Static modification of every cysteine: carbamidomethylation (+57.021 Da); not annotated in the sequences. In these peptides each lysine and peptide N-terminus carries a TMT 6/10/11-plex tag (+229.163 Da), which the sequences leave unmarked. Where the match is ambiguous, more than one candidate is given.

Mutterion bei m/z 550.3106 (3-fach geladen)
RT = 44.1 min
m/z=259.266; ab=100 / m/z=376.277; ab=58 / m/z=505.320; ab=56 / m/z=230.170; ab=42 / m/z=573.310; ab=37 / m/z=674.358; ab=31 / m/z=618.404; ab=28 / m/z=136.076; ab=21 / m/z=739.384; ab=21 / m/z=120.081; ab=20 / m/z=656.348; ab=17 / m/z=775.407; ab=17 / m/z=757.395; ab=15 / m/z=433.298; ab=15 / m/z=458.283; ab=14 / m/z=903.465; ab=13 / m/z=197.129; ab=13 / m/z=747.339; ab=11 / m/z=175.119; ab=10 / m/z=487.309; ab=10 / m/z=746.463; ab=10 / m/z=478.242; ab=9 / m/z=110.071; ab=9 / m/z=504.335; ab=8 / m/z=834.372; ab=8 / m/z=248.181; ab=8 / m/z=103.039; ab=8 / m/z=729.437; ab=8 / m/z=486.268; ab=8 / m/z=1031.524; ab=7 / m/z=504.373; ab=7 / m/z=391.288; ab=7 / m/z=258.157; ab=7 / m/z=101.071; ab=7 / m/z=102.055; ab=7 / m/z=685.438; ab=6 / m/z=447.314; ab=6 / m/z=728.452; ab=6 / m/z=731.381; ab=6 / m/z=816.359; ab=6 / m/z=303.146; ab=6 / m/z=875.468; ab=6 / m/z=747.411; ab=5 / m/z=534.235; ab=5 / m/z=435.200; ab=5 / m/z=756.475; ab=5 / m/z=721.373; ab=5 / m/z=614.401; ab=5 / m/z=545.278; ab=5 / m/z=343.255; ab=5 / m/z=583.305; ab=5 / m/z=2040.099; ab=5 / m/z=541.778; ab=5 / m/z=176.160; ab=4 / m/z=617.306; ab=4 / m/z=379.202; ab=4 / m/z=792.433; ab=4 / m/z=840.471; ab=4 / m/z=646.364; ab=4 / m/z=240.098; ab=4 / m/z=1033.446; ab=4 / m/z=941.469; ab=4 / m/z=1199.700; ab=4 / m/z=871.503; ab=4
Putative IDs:
1) LDDTTQQIEK, 0.99
Modified residues: only the fixed ones
Formula: C65[13C]8H123N15[15N]2O25
Calculated monoisotopic mass: 1647.9085 Da
Mass error: +0.9 ppm
Explained intensity: 50%
Bond coverage: 9 of 9
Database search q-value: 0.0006
From protein: Replication initiation control protein YabA (yabA, P37542)
Location: 52-61
Taxon: Bacillus subtilis
Residues whose order the peaks leave open: none
Peak identities: 376.277 y1; 505.320 y2; 230.170 tag ion; 573.310 b3; 674.358 b4; 618.404 y3; 656.348 b4-H2O; 775.407 b5; 757.395 b5-H2O; 458.283 b2; 903.465 b6; 487.309 y2-H2O; 746.463 y4; 729.437 y4-NH3; 1031.524 b7; 101.071 imm. Q; 102.055 imm. E; 728.452 y4-H2O; 875.468 a6; 747.411 a5; 343.255 b1; 646.364 a4

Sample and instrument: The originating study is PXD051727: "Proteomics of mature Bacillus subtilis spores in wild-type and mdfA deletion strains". Sampled organism(s): Bacillus subtilis PY79. The sample: strain: PY79; material: mature spores; extract: high pH reversed-phase peptide fraction; fraction: 1. The digestion used trypsin. Analysis was carried out on Orbitrap Fusion.